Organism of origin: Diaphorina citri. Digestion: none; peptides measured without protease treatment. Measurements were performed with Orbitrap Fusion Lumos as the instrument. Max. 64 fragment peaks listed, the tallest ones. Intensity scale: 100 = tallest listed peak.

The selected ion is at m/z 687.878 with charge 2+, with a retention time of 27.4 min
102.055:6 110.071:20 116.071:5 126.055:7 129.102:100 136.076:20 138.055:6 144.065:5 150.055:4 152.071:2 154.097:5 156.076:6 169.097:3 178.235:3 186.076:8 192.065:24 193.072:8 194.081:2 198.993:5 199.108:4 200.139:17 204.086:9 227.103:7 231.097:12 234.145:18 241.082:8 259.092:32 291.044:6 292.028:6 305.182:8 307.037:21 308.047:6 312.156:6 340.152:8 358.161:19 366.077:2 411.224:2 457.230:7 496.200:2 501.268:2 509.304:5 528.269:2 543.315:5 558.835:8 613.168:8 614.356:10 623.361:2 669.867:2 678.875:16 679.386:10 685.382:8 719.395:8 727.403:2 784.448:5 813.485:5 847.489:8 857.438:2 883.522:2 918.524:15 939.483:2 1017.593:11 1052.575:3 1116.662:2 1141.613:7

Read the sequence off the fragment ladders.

A neutral mass of 1373.741 Da follows from the precursor at m/z 687.878 with charge 2+.

y ladder, read from the C-terminal end, beginning with water plus a proton (19.018):
y2 234.145: +215.127 = tentatively K + S, order unknown
y3 305.182: +71.037 = A
y ion 719.395: +414.213 = an unresolved gap
y ion 847.489: +128.094 = K
y ion 918.524: +71.035 = A
y ion 1017.593: +99.069 = V
y ion 1116.662: +99.069 = V
Beyond the last y ion, up to the whole peptide (MH+): 258.09 = perhaps E + E

The b series goes from the N-terminus, and its starting value is a proton (1.007):
b2 259.092: +258.085 = perhaps E + E
b3 358.161: +99.069 = V
b4 457.230: +99.069 = V
b5 528.269: +71.039 = A
b7 727.403: +199.134 = tentatively A + K, order unknown
b ion 1141.613: +414.210 = an unresolved gap
End of the b ladder to MH+ - H2O: 215.13 = tentatively K + S, order unknown

Joining the ladders at b 727.403 and y 719.395: 71.04 = A
Joining the ladders at b 727.403 and y 305.182: 343.17 = an unresolved gap

Result: {258.085}VVAKA{343.17}A{215.127}, incomplete where a mass is shown.

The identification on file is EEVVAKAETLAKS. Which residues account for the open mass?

Gap 258.085 -> EE (258.085)
Gap 343.17 -> ETL (343.174)
Gap 215.127 -> KS (215.127)
Peptide mass: 1373.740 Da (calculated).

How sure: 0.99
Ions assigned:
102.06  a1
231.10  a2
234.15  y2
241.08  b2-H2O
259.09  b2
305.18  y3
340.15  b3-H2O
358.16  b3
457.23  b4
509.30  y10++
528.27  b5
558.84  y11++
614.36  y12-H2O++
623.36  y12++
678.88  precursor-H2O++
719.40  y7
727.40  b7
847.49  y8
918.52  y9
939.48  b9-H2O
1017.59  y10
1116.66  y11
1141.61  b11